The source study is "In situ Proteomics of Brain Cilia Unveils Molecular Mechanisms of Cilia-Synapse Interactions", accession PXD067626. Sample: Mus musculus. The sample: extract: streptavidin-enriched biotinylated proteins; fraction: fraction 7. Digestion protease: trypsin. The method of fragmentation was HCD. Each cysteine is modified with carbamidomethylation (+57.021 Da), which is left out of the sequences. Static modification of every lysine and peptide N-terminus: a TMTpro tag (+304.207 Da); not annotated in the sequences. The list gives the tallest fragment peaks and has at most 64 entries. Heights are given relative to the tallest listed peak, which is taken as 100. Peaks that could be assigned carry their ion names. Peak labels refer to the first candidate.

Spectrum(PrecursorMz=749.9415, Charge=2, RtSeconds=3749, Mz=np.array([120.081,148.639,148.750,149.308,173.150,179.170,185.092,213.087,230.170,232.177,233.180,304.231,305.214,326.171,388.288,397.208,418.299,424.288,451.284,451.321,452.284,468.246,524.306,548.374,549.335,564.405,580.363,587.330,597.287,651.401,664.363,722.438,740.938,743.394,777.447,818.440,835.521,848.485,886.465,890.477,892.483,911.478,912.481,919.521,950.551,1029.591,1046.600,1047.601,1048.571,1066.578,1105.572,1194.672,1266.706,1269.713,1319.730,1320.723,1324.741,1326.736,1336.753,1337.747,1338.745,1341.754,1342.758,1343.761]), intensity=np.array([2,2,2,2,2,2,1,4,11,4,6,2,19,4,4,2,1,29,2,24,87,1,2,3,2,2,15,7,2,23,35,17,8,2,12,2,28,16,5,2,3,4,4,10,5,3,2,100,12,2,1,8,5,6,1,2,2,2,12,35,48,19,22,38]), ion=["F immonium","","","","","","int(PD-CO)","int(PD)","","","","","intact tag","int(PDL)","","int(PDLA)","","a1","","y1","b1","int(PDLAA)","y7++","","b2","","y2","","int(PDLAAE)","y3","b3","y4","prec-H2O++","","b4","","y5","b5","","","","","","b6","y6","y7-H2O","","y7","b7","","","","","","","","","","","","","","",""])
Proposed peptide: FPDLAAEK
ID confidence: 0.99
Other contenders: none found
Mods: only the fixed ones | Elemental formula: C57[13C]14H113N11[15N]4O19 | Theoretical neutral mass: 1497.8688 Da | Mass error: -0.3 ppm | Matched intensity: 63% | Backbone bonds with an ion: 7 of 7 | Protein: Coiled-coil domain-containing protein 25 (Ccdc25, Q78PG9) | Residues: 141-148 | Species: Mus musculus